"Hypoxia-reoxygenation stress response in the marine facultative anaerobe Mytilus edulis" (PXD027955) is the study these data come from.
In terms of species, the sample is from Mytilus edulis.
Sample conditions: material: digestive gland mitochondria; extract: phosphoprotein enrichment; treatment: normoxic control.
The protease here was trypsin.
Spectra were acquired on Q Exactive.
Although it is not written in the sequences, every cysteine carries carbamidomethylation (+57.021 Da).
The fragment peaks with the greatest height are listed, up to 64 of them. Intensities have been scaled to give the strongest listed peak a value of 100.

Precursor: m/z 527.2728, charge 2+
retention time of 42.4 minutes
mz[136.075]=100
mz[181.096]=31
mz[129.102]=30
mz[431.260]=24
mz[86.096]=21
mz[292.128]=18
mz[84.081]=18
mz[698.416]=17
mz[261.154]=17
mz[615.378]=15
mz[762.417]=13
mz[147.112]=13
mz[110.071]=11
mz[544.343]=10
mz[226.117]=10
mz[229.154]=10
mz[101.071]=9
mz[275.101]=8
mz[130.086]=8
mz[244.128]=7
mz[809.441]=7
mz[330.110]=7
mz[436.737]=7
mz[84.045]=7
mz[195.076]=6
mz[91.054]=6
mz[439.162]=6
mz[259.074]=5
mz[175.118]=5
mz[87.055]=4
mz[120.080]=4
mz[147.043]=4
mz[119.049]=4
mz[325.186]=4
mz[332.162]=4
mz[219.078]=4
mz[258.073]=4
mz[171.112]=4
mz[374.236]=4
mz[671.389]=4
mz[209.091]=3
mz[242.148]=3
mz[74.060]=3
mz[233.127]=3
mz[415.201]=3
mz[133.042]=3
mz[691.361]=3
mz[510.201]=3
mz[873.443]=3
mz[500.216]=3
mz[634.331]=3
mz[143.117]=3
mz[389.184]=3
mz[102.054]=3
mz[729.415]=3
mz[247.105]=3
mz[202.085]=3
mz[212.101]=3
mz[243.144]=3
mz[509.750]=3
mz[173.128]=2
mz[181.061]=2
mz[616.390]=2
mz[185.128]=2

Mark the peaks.
147.112 y1 +K | 261.154 y2 +N | 374.236 y3 +L | 431.260 y4 +G | 544.343 y5 +I | 615.378 y6 +A | 762.417 y7 +M[Oxidation] | 292.128 b2 +YQ | 439.162 b3 +M[Oxidation] | 510.201 b4 +A | 129.102 y1-H2O | 130.086 y1-NH3 | 243.144 y2-H2O | 244.128 y2-NH3 | 698.416 y7-CH4SO | 873.443 y8-NH3 | 275.101 b2-NH3 | 143.117 int IG-CO | 171.112 int IG | 185.128 int AI | 219.078 int M[Oxidation]A | 242.148 int AIG | 332.162 int M[Oxidation]AI | 389.184 int M[Oxidation]AIG | 84.045 immonium Q-NH3 | 84.081 immonium K-NH3 | 86.096 immonium L/I | 87.055 immonium N | 101.071 immonium Q | 136.075 immonium Y

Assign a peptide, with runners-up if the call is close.
YQM[Oxidation]AIGLNK [almost certain, 99%]

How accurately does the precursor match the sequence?
m/z calculated: 527.2735. Resulting error: -1.3 ppm.

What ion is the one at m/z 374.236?
m/z: 374.236 | Ion: y3 | Description: the last 3 residues (LNK), charge 1+

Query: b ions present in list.
b2, b3 and b4.

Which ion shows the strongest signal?
m/z 136.075 corresponds to immonium Y, i.e. the immonium ion of tyrosine.